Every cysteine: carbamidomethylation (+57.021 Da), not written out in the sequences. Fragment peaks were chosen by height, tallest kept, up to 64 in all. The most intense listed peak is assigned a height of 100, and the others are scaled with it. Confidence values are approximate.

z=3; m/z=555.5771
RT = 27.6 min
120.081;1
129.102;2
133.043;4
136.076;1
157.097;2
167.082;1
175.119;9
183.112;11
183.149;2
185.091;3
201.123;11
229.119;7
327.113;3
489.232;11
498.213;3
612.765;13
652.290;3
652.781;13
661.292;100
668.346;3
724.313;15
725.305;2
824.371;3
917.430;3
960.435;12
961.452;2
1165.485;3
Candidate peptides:
- LDDPSCPRPECYR [99%]
Modified residues: only the fixed ones; Calculated mass: 1663.7083 Da; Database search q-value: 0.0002
Annotated peaks: 133.043 [imm. C(cam)]; 136.076 [imm. Y]; 157.097 [internal PS-CO]; 167.082 [internal PS-H2O]; 175.119 [y1]; 185.091 [internal PS]; 201.123 [a2]; 229.119 [b2]; 489.232 [y7++]; 498.213 [y3]; 612.765 [y9++]; 652.290 [y10-H2O++]; 652.781 [y10-NH3++]; 661.292 [y10++]; 724.313 [y5]; 960.435 [y7-NH3]

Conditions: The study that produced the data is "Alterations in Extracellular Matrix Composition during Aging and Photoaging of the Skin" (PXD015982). Source species: Homo sapiens. The study examines how intrinsic aging and photoaging change the proteomic composition of the human dermal extracellular matrix. Skin from six donors in two groups (likely young and aged) was sampled at the hip, the inner arm (sun-protected) and the forearm (sun-exposed). Each sample was split into sequential cellular, soluble ECM and insoluble ECM fractions, which were analysed separately. Sample details: material: skin, hip; extract: cellular fraction (NaCl/CHAPS). Enzyme: trypsin. The spectra were recorded on LTQ Orbitrap Velos.